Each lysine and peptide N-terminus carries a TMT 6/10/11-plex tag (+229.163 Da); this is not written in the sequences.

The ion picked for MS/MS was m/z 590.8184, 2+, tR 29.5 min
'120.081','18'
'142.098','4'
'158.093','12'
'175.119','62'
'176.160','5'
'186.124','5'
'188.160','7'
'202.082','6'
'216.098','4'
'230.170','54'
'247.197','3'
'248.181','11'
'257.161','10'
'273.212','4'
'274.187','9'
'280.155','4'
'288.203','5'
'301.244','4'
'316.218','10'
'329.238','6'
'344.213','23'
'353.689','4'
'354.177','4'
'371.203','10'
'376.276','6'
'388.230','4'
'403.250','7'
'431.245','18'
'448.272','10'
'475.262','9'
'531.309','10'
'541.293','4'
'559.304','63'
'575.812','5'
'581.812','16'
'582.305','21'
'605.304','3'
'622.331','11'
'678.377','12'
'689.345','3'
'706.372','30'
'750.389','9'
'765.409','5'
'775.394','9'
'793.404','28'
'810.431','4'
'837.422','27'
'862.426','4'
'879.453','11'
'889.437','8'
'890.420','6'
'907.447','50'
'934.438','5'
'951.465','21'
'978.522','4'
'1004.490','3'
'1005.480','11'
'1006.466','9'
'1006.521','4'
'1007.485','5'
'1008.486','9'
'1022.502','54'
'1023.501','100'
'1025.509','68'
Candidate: NSQFSNVR (very strong)
Chemical formula: C47[13C]4H82N15[15N]O16; Calculated monoisotopic mass: 1179.6199 Da; Precursor error: +2.0 ppm; Share of listed intensity explained: 61%; Backbone bonds with an ion: 7 of 7; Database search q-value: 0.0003; Protein match: Enhancer of mRNA-decapping protein 4 homolog (Ge-1, Q9VKK1); Protein's organism: Drosophila melanogaster
Annotation:
'120.081','18' <imm F>
'142.098','4' <?>
'158.093','12' <y1-NH3>
'175.119','62' <y1>
'176.160','5' <?>
'186.124','5' <?>
'188.160','7' <?>
'202.082','6' <internal SN>
'216.098','4' <internal SQ>
'230.170','54' <tag ion>
'247.197','3' <?>
'248.181','11' <?>
'257.161','10' <y2-NH3>
'273.212','4' <?>
'274.187','9' <y2>
'280.155','4' <?>
'288.203','5' <?>
'301.244','4' <?>
'316.218','10' <a1>
'329.238','6' <?>
'344.213','23' <b1>
'353.689','4' <?>
'354.177','4' <?>
'371.203','10' <y3-NH3>
'376.276','6' <?>
'388.230','4' <y3>
'403.250','7' <a2>
'431.245','18' <b2>
'448.272','10' <?>
'475.262','9' <y4>
'531.309','10' <a3>
'541.293','4' <b3-H2O>
'559.304','63' <b3>
'575.812','5' <?>
'581.812','16' <precursor-H2O²⁺>
'582.305','21' <precursor-NH3²⁺>
'605.304','3' <y5-NH3>
'622.331','11' <y5>
'678.377','12' <a4>
'689.345','3' <b4-NH3>
'706.372','30' <b4>
'750.389','9' <y6>
'765.409','5' <a5>
'775.394','9' <b5-H2O>
'793.404','28' <b5>
'810.431','4' <?>
'837.422','27' <y7>
'862.426','4' <?>
'879.453','11' <a6>
'889.437','8' <b6-H2O>
'890.420','6' <b6-NH3>
'907.447','50' <b6>
'934.438','5' <?>
'951.465','21' <?>
'978.522','4' <a7>
'1004.490','3' <?>
'1005.480','11' <?>
'1006.466','9' <?>
'1006.521','4' <b7>
'1007.485','5' <?>
'1008.486','9' <?>
'1022.502','54' <?>
'1023.501','100' <?>
'1025.509','68' <?>

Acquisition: The sample originates from Drosophila melanogaster. Experimental condition: run type: fraction series; strain: w1118; material: thorax (skeletal muscle), male; mixed conditions: age 1 week and 8 weeks; fraction: 13. Protease for the digest: trypsin. Setup: Orbitrap Fusion, HCD.